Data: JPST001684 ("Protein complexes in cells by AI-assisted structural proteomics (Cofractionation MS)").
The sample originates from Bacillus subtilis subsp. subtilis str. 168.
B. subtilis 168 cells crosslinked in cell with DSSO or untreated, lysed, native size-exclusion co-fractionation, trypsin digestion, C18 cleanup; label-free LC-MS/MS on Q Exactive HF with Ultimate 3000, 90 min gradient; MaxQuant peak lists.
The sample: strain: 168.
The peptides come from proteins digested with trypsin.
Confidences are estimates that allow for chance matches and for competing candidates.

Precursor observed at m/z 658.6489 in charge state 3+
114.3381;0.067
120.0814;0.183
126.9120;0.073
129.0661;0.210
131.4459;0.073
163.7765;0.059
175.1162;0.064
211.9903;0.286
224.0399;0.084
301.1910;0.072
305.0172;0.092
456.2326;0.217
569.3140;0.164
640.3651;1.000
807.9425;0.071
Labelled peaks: y_6 (640.3651) | y_4 (456.2326) | imm F (120.0814) | y_5 (569.3140) | y_1 (175.1162)
Best candidate: EQTGPQSSGSLDFAIGSHR (about even, 60%)
Neutral mass: 1972.925 Da